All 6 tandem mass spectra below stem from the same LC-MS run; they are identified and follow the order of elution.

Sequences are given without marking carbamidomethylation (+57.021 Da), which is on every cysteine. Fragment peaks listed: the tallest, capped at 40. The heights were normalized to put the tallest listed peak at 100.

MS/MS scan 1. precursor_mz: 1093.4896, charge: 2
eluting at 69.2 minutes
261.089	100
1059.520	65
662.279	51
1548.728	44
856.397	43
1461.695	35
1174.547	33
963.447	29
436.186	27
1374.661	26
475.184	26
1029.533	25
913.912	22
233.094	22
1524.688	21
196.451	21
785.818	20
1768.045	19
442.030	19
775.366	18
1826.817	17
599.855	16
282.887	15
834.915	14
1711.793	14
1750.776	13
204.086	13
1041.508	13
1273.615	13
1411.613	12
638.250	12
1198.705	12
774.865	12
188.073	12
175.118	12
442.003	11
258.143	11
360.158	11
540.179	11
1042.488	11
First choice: MEVDYSSTVDQRLPECEK
Posterior probability: 99%
Competing matches: none found
Share of listed intensity explained: 76% | From protein: Proteasome 26S subunit, non-ATPase 12 (PSMD12, A0A671ULZ7) | Measured neutral mass: 2184.965 Da
Ion assignments:
261.089  b2
1059.520  y8
662.279  y5
1548.728  y13
856.397  y14 2+
1461.695  y12
1174.547  y9
963.447  y16 2+
436.186  y3
1374.661  y11
475.184  b4
913.912  y15 2+
233.094  a2
1524.688  b13
775.366  y6
1826.817  y15
1711.793  y14
1750.776  b15
1041.508  y8-H2O
1273.615  y10
1411.613  b12
638.250  b5
774.865  y13 2+
258.143  y2-H2O
360.158  b3
1042.488  y8-NH3

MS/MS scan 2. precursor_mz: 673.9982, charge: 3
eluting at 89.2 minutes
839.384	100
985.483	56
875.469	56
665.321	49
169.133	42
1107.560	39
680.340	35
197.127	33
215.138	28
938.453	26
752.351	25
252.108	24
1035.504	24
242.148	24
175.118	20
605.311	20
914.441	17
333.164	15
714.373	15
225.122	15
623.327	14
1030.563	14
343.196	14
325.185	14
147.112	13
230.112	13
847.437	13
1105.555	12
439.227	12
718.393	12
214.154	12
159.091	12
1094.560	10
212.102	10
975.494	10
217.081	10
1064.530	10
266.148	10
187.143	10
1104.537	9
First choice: LWSHVYAGAPVSSPEYTR
Posterior probability: 90%
Competing matches: none found
Share of listed intensity explained: 55% | From protein: Ubiquitin-conjugating enzyme E2 K (UBE2K, A0A671X7D8) | Measured neutral mass: 2018.973 Da
Ion assignments:
839.384  y7
985.483  b9
665.321  y5
169.133  internal PV-CO
197.127  internal PV
938.453  y8
752.351  y6
1035.504  y9
175.118  y1
605.311  b5-H2O
914.441  b8
333.164  y5 2+
623.327  b5
325.185  internal GAPV
439.227  y3
159.091  imm. W
1064.530  b10-H2O

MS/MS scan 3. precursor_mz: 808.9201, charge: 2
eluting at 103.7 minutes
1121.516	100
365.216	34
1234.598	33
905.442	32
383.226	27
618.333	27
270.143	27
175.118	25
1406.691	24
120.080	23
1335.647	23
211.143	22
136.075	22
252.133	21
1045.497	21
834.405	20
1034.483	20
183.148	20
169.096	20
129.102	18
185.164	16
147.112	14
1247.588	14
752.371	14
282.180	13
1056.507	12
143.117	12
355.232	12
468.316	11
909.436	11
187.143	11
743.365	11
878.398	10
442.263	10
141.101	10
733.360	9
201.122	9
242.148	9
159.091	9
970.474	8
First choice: LPATISEATDSAVWR
Posterior probability: 99%
Competing matches: none found
Share of listed intensity explained: 72% | From protein: Poly [ADP-ribose] polymerase (parp14rs1, A0A671VZ19) | Measured neutral mass: 1615.826 Da
Ion assignments:
1121.516  y10
365.216  b4-H2O
1234.598  y11
905.442  y8
383.226  b4
618.333  y5
270.143  internal PAT
175.118  y1
1406.691  y13
1335.647  y12
211.143  b2
252.133  internal PAT-H2O
834.405  y7
1034.483  y9
183.148  a2
169.096  internal PA
752.371  y14 2+
282.180  b3
355.232  a4
743.365  y14-H2O 2+
141.101  internal PA-CO
733.360  y6
201.122  internal IS
159.091  imm. W

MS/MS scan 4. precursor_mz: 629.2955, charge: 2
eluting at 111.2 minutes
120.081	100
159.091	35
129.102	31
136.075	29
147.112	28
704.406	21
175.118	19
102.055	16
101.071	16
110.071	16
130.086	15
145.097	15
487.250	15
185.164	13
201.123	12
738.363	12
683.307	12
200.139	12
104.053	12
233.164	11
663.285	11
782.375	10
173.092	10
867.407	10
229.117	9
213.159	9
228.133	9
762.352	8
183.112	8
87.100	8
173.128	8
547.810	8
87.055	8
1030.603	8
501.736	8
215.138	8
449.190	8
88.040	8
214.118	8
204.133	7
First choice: FGWEFDETVK
Posterior probability: 90%
Competing matches: none found
Share of listed intensity explained: 42% | From protein: thioredoxin-disulfide reductase (NADPH) (TXNRD3, A0A671UZH0) | Measured neutral mass: 1256.576 Da
Ion assignments:
120.081  imm. F
159.091  imm. W
129.102  y1-H2O
147.112  y1
102.055  imm. E
130.086  y1-NH3
738.363  y6
867.407  y7
88.040  imm. D

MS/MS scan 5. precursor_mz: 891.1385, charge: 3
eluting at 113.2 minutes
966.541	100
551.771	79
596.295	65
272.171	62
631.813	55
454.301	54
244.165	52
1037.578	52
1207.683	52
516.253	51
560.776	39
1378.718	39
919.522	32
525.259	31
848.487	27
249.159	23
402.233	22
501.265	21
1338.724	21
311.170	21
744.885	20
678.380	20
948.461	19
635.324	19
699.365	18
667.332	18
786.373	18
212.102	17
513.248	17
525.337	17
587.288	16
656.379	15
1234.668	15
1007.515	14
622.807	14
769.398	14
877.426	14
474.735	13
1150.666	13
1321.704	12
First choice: AAQHQVNQATAAAAMGIAPNVMAPLPK
Posterior probability: 90%
Competing matches: none found
Share of listed intensity explained: 72% | From protein: Muscleblind-like splicing regulator 1 (MBNL1, A0A671Y0P9) | Measured neutral mass: 2670.394 Da
Ion assignments:
966.541  y9
551.771  b11-H2O 2+
596.295  b12 2+
631.813  b13 2+
454.301  y4
244.165  y2
1037.578  y10
1207.683  y12
516.253  b10-H2O 2+
560.776  b11 2+
525.259  b10 2+
1338.724  y13
311.170  internal PNV
948.461  b9
635.324  b6
667.332  b14 2+
212.102  internal PN
513.248  internal PNVMA
525.337  y5
587.288  b12-H2O 2+
656.379  y6
622.807  b13-H2O 2+
877.426  b8
474.735  b9 2+
1150.666  y11
1321.704  y13-NH3
Further peaks fit a co-eluting peptide: YLQGSDSIAGIYLGPTK/2 at m/z 891.97, with y4 402.233, y6 678.380, y8 848.487, y9 919.522, y12 1234.668, y14 1378.718

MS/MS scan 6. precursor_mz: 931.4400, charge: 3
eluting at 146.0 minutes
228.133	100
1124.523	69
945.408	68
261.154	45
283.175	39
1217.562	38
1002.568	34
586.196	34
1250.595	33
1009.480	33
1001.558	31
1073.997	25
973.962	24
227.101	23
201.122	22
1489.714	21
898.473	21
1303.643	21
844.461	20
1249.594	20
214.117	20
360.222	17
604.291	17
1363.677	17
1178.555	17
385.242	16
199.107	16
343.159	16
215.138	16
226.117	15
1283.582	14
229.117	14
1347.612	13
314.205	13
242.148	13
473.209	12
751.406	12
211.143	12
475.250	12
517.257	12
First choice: VGAMWTEAGLNWRDFLPEDEDVNK
Posterior probability: 90%
Competing matches: none found
Share of listed intensity explained: 57% | From protein: Eukaryotic translation initiation factor 4 gamma, 1a (EIF4G1, A0A671UT41) | Measured neutral mass: 2791.298 Da
Ion assignments:
228.133  b3
1124.523  y19 2+
945.408  y8
261.154  y2
1217.562  y20 2+
586.196  internal PEDED
1009.480  y17 2+
1073.997  y18 2+
973.962  y16 2+
227.101  internal PE
214.117  internal VN
360.222  y3
604.291  y5
199.107  internal PE-CO
242.148  internal AGL
473.209  y8 2+
211.143  internal LP
475.250  y4

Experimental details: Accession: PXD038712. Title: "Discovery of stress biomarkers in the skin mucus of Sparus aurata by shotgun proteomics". Sample species: Sparus aurata. Experimental condition: material: skin mucus; treatment: hypoxia. Proteins were digested with trypsin. Acquired on Q Exactive.